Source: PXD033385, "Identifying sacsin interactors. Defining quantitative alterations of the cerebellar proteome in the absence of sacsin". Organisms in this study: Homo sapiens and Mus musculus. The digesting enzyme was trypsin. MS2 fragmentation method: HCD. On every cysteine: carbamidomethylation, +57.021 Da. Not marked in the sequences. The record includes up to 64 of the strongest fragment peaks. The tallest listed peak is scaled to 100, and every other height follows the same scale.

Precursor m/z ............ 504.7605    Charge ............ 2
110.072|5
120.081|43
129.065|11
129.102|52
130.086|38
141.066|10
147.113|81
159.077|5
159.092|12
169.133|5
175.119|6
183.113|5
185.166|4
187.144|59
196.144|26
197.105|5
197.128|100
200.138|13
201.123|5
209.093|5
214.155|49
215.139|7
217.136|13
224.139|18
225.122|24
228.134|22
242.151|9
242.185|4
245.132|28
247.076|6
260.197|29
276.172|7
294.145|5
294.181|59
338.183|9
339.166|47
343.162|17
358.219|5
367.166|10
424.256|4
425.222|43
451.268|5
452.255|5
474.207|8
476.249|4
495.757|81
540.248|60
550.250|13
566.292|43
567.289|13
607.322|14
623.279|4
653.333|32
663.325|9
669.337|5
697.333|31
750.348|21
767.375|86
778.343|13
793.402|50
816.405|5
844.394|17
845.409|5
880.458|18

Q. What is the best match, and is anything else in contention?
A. QLNLDMFK
Chance of being right: 0.99

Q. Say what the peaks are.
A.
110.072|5 ?
120.081|43 immonium F
129.065|11 ?
129.102|52 y1-H2O
130.086|38 y1-NH3
141.066|10 ?
147.113|81 y1
159.077|5 ?
159.092|12 ?
169.133|5 ?
175.119|6 ?
183.113|5 ?
185.166|4 ?
187.144|59 ?
196.144|26 ?
197.105|5 ?
197.128|100 ?
200.138|13 internal-LN-CO
201.123|5 ?
209.093|5 ?
214.155|49 a2
215.139|7 ?
217.136|13 ?
224.139|18 b2-H2O
225.122|24 b2-NH3
228.134|22 internal-LN
242.151|9 b2
242.185|4 ?
245.132|28 ?
247.076|6 internal-DM
260.197|29 ?
276.172|7 y2-H2O
294.145|5 ?
294.181|59 y2
338.183|9 b3-H2O
339.166|47 b3-NH3
343.162|17 internal-NLD
358.219|5 ?
367.166|10 ?
424.256|4 ?
425.222|43 y3
451.268|5 b4-H2O
452.255|5 ?
474.207|8 ?
476.249|4 ?
495.757|81 p-H2O 2+
540.248|60 y4
550.250|13 ?
566.292|43 b5-H2O
567.289|13 ?
607.322|14 ?
623.279|4 ?
653.333|32 y5
663.325|9 ?
669.337|5 ?
697.333|31 b6-H2O
750.348|21 y6-NH3
767.375|86 y6
778.343|13 ?
793.402|50 ?
816.405|5 ?
844.394|17 b7-H2O
845.409|5 ?
880.458|18 y7

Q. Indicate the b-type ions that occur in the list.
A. b2.